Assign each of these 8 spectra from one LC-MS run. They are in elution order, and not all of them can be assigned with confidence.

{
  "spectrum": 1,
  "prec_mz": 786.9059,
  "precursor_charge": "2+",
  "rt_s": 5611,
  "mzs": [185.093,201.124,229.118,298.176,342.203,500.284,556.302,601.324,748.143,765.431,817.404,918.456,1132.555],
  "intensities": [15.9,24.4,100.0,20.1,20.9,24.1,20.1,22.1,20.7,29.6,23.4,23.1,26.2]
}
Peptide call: none found
Neutral mass: 1571.797 Da

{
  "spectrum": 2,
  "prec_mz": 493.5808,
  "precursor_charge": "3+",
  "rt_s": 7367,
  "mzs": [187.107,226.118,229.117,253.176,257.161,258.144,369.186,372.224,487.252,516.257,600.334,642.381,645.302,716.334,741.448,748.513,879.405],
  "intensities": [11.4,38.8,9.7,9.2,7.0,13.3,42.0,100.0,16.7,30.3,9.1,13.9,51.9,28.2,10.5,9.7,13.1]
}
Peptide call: no confident match
Neutral mass: 1477.721 Da

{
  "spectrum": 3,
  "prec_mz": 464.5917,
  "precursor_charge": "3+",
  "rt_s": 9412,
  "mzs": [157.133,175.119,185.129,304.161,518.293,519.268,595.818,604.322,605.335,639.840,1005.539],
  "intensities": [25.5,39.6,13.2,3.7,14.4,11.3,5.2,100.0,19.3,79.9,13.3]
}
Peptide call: no reliable match
Neutral mass: 1390.753 Da

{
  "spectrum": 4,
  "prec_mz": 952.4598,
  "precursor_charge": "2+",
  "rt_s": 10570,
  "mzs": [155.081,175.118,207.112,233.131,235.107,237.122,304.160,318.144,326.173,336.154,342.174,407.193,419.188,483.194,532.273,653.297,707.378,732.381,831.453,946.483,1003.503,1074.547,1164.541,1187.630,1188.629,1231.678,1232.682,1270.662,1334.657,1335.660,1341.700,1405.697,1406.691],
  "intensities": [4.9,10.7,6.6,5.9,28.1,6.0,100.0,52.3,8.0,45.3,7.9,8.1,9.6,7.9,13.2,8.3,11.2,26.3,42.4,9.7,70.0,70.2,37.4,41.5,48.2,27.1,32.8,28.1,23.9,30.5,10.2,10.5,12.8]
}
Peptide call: unassigned
Neutral mass: 1902.905 Da

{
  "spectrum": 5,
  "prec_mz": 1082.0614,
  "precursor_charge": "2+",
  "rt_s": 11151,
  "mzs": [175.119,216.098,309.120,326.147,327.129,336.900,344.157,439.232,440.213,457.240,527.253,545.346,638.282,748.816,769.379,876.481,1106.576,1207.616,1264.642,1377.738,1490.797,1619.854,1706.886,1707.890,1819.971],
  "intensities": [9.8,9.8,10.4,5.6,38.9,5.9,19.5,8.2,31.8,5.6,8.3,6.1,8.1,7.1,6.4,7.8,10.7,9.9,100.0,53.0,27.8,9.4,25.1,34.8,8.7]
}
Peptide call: no confident match
Neutral mass: 2162.108 Da

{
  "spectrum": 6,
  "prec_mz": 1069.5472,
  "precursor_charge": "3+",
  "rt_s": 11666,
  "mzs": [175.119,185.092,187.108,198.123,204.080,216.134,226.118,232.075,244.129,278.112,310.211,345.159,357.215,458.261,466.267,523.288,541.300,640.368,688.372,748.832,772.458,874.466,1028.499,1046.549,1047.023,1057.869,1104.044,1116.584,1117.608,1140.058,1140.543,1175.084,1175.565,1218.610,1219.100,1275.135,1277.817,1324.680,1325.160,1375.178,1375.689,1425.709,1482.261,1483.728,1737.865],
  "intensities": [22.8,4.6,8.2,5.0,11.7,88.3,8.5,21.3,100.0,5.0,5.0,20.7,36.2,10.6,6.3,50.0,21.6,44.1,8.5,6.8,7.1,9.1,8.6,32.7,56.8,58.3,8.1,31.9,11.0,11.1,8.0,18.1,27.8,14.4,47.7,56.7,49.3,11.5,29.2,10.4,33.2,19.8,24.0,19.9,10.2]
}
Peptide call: (+57.02)-SVITTVVTAADAAGRFPSSSDLESVQGSIQR, unlikely, 35%; alternatively something unlisted, likely, 65%
Neutral mass: 3205.620 Da
Annotated peaks: 175.119 = y1, 185.092 = int PS, 187.108 = int SV, 216.134 = a2, 226.118 = b2-H2O, 244.129 = b2, 357.215 = b3, 458.261 = b4, 541.300 = b5-H2O, 640.368 = b6-H2O, 688.372 = y6, 874.466 = y8, 1104.044 = y21++, 1116.584 = y10, 1175.084 = y23++, 1275.135 = y25++, 1324.680 = y26++, 1375.178 = y27++, 1375.689 = y27++ 13C, 1425.709 = y28++, 1482.261 = y29++

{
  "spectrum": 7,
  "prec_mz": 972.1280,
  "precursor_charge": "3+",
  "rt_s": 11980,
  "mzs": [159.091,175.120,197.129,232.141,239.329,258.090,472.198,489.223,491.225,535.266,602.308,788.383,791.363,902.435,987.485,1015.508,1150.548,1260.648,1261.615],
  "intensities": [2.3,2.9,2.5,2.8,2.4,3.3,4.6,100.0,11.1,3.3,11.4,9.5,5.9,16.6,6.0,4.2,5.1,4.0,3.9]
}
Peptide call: EGVKN(+0.98)FDPVYLFDEGSTINWIPC(+57.02)GR, likely, 80%; alternatively something unlisted, unlikely, 20%
Neutral mass: 2913.362 Da
Annotated peaks: 159.091 = imm. W, 175.120 = y1, 197.129 = int PV, 232.141 = y2, 258.090 = int PC(+57.02), 472.198 = y4-NH3, 489.223 = y4, 602.308 = y5, 788.383 = y6, 791.363 = b7, 902.435 = y7, 987.485 = b9, 1015.508 = y8, 1150.548 = b10

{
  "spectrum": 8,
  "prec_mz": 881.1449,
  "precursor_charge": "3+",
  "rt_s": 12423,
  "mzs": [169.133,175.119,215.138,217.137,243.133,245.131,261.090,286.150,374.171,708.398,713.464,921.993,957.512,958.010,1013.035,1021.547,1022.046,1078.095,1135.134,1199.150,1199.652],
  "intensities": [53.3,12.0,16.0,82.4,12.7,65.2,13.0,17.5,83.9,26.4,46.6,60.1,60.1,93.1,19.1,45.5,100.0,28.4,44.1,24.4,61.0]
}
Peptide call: none found
Neutral mass: 2640.413 Da

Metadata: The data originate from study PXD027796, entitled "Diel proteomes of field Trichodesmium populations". The sample: organism: Trichodesmium; material: colonies of mixed morphology; setting: open ocean surface, subtropical Atlantic; extract: SDS protein extract, tryptic digest. Protein digestion was performed with trypsin. Analysis was carried out on Q Exactive HF.